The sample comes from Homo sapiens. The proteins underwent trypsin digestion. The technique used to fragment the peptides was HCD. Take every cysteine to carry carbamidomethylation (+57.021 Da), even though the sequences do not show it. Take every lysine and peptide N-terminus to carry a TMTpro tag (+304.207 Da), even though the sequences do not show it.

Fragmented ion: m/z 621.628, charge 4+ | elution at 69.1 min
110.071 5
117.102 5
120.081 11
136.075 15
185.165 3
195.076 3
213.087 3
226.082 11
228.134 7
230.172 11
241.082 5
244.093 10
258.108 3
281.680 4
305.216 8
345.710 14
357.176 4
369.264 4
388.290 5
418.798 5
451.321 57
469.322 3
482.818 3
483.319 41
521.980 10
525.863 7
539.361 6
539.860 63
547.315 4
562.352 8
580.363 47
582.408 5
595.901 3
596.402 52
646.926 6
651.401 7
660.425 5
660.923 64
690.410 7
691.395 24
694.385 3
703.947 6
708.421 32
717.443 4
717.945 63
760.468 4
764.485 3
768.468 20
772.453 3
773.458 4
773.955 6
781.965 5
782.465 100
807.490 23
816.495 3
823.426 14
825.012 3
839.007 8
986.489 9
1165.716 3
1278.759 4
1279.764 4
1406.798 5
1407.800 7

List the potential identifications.
KVEILENEIVQEK
Chance of being right: 99%

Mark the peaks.
782.465: b8++, 660.923: b6++, 539.860: b4++, 717.945: b7++, 451.321: y1, 596.402: b5++, 580.363: y2, 483.319: b3++, 708.421: y3, 691.395: y3-NH3, 807.490: y4, 345.710: y3-H2O++, 226.082: internal EN-H2O, 244.093: internal EN, 305.216: tag ion, 839.007: b9++, 562.352: y2-H2O, 228.134: internal VQ, 690.410: y3-H2O, 773.955: b8-NH3++, 418.798: b2++, 773.458: b8-H2O++, 369.264: b1++, 281.680: y2-H2O++, 357.176: internal LEN, 694.385: y9-H2O++, 258.108: internal QE

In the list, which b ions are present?
b1, b2, b3, b4, b5, b6, b7, b8 and b9.

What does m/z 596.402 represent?
The signal at m/z 596.402 is annotated b5++: the first 5 residues (KVEIL), charge 2+.